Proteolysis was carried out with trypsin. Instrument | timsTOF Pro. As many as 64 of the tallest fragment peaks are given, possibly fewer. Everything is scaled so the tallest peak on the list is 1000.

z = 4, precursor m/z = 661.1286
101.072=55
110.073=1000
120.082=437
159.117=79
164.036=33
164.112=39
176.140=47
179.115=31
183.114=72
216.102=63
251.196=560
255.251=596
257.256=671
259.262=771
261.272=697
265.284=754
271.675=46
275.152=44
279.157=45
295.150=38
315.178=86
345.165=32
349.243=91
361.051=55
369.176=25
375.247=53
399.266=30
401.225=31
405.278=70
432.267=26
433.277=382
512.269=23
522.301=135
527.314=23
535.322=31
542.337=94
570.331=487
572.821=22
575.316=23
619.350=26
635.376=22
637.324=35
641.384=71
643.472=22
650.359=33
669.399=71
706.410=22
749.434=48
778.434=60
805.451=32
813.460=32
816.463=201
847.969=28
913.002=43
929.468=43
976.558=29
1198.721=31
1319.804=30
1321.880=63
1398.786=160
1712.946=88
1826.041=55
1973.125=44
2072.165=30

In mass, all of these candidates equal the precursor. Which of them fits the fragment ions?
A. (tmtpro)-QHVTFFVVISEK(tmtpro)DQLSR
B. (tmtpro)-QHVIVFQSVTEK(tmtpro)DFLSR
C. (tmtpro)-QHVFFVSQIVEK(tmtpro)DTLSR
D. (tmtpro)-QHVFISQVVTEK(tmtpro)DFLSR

(D)
b and y ion matches: 5 for A, 10 for B, 9 for C and 16 for D.

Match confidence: 99%
Labelled peaks: 101.072 immonium Q; 110.073 immonium H; 120.082 immonium F; 179.115 y3-H2O(2+); 405.278 a1; 433.277 b1; 522.301 y4; 535.322 y6(2+); 542.337 a2; 570.331 b2; 572.821 b7(2+); 637.324 y5; 650.359 y8(2+); 669.399 b3; 749.434 y10(2+); 778.434 b11-NH3(2+); 813.460 y11(2+); 816.463 b4; 847.969 y12-H2O(2+); 1398.786 y9; 1712.946 y12; 1826.041 y13; 1973.125 y14; 2072.165 y15